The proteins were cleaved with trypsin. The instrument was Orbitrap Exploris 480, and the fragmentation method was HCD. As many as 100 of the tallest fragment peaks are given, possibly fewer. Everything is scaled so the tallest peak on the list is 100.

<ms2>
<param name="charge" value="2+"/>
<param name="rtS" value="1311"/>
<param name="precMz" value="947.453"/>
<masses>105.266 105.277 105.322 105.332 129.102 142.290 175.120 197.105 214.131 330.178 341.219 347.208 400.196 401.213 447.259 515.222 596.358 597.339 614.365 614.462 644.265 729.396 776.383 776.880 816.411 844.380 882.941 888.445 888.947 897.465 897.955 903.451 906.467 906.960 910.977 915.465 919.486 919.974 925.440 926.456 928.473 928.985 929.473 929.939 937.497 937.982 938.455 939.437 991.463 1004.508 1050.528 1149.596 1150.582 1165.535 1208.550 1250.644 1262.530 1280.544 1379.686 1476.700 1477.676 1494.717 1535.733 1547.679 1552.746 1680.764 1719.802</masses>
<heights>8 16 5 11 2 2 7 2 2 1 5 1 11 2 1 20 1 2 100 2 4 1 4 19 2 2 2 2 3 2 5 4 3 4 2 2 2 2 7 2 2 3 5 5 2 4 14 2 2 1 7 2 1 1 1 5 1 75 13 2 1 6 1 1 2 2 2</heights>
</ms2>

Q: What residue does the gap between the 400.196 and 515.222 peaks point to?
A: Here the gap is 115.026, a match for aspartate (D) with its residue mass of 115.027.

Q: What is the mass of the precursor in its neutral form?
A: A neutral mass of 1892.891 Da follows from (m/z − 1.00728) × 2.

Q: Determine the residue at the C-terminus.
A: It is arginine (R).

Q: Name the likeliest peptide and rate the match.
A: {"GRADDETVFSSDPVATAR": 0.99}

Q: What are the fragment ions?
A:
mz,ion
175.120,y1+
347.208,y3+
614.365,y6+
729.396,y7+
903.451,y9+
1050.528,y10+
1149.596,y11+
1250.644,y12+
1379.686,y13+
1494.717,y14+
1680.764,y16+
214.131,b2+
400.196,b4+
515.222,b5+
644.265,b6+
844.380,b8+
991.463,b9+
1280.544,b12+
1719.802,b17+
330.178,y3-NH3+
401.213,y4-NH3+
596.358,y6-H2O+
597.339,y6-NH3+
1476.700,y14-H2O+
1477.676,y14-NH3+
197.105,b2-NH3+
1262.530,b12-H2O+
938.455,precursor-H2O++